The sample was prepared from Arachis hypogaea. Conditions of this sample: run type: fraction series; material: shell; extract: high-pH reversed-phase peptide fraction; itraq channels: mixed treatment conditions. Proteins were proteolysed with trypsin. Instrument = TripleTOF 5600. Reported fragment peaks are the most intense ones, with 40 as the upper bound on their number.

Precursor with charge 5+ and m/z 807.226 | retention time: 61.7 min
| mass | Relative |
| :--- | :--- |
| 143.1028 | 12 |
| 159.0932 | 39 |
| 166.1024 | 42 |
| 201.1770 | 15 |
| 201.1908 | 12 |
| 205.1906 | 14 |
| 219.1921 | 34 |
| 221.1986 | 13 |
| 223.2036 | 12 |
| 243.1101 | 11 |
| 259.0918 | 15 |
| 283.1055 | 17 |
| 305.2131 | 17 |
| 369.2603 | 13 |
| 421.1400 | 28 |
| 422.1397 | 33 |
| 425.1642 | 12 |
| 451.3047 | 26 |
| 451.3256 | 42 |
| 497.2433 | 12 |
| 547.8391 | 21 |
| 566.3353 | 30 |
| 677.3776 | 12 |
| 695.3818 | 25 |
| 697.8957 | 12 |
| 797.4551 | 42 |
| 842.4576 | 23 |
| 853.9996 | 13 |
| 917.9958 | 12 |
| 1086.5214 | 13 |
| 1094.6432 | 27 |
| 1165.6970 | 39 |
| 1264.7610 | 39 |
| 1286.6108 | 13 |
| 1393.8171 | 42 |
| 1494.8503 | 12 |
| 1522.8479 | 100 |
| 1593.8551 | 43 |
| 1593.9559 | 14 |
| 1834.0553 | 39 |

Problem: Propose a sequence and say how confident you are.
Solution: [iTRAQ8plex]-K[iTRAQ8plex]IEDAVEEAIQWLEGNQLAEADEFEDK[iTRAQ8plex]
Posterior probability: 99%

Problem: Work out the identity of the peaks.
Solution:
451.3256	y1
566.3353	y2
695.3818	y3
842.4576	y4
1086.5214	y6
1286.6108	y8
369.2603	b1^2
547.8391	b4^2
1165.6970	b5
1264.7610	b6
1393.8171	b7
1522.8479	b8
797.4551	b9^2
853.9996	b10^2
677.3776	y3-18
243.1101	internal NQ
259.0918	internal EE
159.0932	immonium W
305.2131	cleaved tag

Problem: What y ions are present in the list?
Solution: y1, y2, y3, y4, y6 and y8.

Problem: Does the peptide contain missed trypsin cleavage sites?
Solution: 1: after K1.